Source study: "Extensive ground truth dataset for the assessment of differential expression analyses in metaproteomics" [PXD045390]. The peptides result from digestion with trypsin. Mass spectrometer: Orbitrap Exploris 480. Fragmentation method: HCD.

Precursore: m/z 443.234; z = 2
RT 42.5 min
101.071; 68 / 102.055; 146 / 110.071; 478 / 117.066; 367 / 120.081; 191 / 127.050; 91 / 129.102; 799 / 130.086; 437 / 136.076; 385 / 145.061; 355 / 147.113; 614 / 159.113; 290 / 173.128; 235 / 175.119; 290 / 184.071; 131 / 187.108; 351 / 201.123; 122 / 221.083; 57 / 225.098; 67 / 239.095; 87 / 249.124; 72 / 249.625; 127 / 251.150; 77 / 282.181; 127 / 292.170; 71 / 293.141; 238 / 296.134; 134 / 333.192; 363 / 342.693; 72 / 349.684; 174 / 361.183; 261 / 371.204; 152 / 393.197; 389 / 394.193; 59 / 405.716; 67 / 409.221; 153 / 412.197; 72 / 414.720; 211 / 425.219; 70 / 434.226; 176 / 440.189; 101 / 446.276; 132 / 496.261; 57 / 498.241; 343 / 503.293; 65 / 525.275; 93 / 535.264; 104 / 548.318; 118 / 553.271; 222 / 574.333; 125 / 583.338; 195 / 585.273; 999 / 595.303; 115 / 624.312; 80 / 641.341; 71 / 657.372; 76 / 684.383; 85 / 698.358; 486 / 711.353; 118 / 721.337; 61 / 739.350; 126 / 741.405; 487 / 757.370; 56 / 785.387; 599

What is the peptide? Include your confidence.
GSGTHLWK - confident

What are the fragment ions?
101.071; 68 none / 102.055; 146 none / 110.071; 478 imm H / 117.066; 367 a2+ / 120.081; 191 none / 127.050; 91 b2-H2O+ / 129.102; 799 y1-H2O+ / 130.086; 437 y1-NH3+ / 136.076; 385 none / 145.061; 355 b2+ / 147.113; 614 y1+ / 159.113; 290 none / 173.128; 235 none / 175.119; 290 none / 184.071; 131 b3-H2O+ / 187.108; 351 none / 201.123; 122 none / 221.083; 57 none / 225.098; 67 none / 239.095; 87 none / 249.124; 72 none / 249.625; 127 none / 251.150; 77 none / 282.181; 127 none / 292.170; 71 y4++ / 293.141; 238 none / 296.134; 134 internal-GTH / 333.192; 363 y2+ / 342.693; 72 y5++ / 349.684; 174 none / 361.183; 261 none / 371.204; 152 y6++ / 393.197; 389 none / 394.193; 59 none / 405.716; 67 y7-H2O++ / 409.221; 153 internal-GTHL / 412.197; 72 a5+ / 414.720; 211 y7++ / 425.219; 70 none / 434.226; 176 prec-H2O++ / 440.189; 101 b5+ / 446.276; 132 y3+ / 496.261; 57 none / 498.241; 343 none / 503.293; 65 none / 525.275; 93 a6+ / 535.264; 104 b6-H2O+ / 548.318; 118 none / 553.271; 222 b6+ / 574.333; 125 none / 583.338; 195 y4+ / 585.273; 999 none / 595.303; 115 none / 624.312; 80 none / 641.341; 71 none / 657.372; 76 none / 684.383; 85 y5+ / 698.358; 486 none / 711.353; 118 a7+ / 721.337; 61 b7-H2O+ / 739.350; 126 b7+ / 741.405; 487 y6+ / 757.370; 56 none / 785.387; 599 none

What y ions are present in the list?
y1, y2, y3, y4, y5, y6 and y7.